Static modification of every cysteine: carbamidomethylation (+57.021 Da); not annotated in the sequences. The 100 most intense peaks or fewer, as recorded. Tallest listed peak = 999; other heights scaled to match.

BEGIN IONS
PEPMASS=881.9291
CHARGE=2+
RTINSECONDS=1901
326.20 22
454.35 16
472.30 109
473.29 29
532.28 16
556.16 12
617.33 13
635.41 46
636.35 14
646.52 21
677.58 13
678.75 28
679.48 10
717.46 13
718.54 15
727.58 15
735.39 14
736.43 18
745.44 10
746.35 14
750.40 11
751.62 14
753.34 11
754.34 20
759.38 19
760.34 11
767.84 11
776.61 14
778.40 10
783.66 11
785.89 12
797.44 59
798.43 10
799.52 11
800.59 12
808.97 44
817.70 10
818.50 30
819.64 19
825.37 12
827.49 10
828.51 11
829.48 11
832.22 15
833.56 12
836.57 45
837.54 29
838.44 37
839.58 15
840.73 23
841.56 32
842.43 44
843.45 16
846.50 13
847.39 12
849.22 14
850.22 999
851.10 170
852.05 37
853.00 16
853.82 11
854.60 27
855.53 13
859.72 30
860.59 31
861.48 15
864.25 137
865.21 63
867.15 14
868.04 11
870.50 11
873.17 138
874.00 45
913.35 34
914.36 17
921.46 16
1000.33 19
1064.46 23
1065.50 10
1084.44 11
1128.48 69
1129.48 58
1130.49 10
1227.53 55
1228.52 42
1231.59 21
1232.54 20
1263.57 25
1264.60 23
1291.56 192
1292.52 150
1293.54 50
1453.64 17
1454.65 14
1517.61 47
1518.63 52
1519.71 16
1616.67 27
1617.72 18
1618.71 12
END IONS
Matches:
- M[Oxidation]LRDFYASQYPEVK	near certain
Molecular formula: C80H119N19O24S; Backbone bonds with an ion: 7 of 13; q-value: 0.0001; Observed mass: 1761.844 Da
Peak annotations:
- y4, 472.30
- y4 13C, 473.29
- y5, 635.41
- y5 13C, 636.35
- b6, 842.43
- b6 13C, 843.45
- y7, 850.22
- y7 13C, 851.10
- precursor-H2O 2+, 873.17
- b7, 913.35
- b7 13C, 914.36
- b9, 1128.48
- b9 13C, 1129.48
- y10, 1231.59
- y10 13C, 1232.54
- a10, 1263.57
- b10, 1291.56
- b10 13C, 1292.52
- b12, 1517.61
- b12 13C, 1518.63
- b13, 1616.67
- b13 13C, 1617.72

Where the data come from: Conditions of this sample: run type: standard; material: synthetic tryptic peptide pool. Mass spectrometer Orbitrap Fusion ETD, fragmentation CID. Fragments were measured at unit resolution, so match them within 0.5 m/z. The peptides are synthetic standards.